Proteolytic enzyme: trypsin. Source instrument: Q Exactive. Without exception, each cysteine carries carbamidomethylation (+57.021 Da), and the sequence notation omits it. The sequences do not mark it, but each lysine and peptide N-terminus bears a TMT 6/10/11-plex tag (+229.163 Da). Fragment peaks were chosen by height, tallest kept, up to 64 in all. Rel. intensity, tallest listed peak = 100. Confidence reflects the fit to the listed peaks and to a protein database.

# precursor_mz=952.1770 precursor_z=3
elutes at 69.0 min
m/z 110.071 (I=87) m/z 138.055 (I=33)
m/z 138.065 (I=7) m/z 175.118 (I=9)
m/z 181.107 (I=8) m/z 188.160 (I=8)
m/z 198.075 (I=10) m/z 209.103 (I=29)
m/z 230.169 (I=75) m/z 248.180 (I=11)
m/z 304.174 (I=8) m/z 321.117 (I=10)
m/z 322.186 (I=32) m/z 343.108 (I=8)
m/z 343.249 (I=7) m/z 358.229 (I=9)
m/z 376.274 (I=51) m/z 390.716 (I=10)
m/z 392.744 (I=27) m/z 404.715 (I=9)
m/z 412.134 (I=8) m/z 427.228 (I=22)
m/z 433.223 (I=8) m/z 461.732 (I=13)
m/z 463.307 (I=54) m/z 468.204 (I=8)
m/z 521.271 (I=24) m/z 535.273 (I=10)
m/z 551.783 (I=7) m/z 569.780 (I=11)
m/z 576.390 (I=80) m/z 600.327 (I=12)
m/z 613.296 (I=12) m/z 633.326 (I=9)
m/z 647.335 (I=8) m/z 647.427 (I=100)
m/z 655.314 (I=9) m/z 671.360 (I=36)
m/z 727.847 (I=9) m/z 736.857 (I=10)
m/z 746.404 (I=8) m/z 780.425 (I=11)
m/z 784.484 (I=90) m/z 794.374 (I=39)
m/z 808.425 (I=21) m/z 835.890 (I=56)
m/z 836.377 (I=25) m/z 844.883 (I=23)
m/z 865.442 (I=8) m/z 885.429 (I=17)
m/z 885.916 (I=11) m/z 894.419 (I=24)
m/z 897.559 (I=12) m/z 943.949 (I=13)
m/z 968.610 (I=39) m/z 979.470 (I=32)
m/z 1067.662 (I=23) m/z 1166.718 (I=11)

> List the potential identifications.
1. QQNAHGGFSSTQDTVVALHALSK: very high, 99%

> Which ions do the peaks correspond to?
110.071 is imm(H) | 181.107 is internal AH-CO | 209.103 is internal AH | 230.169 is intact tag | 322.186 is internal ALH | 358.229 is b1+ | 376.274 is y1+ | 392.744 is y5++ | 404.715 is b5++ | 433.223 is b6++ | 461.732 is b7++ | 463.307 is y2+ | 535.273 is b8++ | 569.780 is b9-H2O++ | 576.390 is y3+ | 600.327 is b3+ | 613.296 is b10-H2O++ | 647.427 is y4+ | 671.360 is b4+ | 727.847 is b12-H2O++ | 736.857 is b12++ | 780.425 is a5+ | 784.484 is y5+ | 794.374 is b13++ | 808.425 is b5+ | 835.890 is b14-H2O++ | 836.377 is b14-NH3++ | 844.883 is b14++ | 865.442 is b6+ | 885.429 is b15-H2O++ | 885.916 is b15-NH3++ | 894.419 is b15++ | 897.559 is y6+ | 943.949 is b16++ | 968.610 is y7+ | 979.470 is b17++ | 1067.662 is y8+ | 1166.718 is y9+

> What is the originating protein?
Alpha-2-macroglobulin (A2M, A0ABI7YCN6), residues 1231 to 1253.

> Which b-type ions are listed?
b1, b3, b4, b5, b6, b7, b8, b12, b13, b14, b15, b16 and b17.

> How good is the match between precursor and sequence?
The error is -1.7 ppm relative to the theoretical m/z of 952.1786.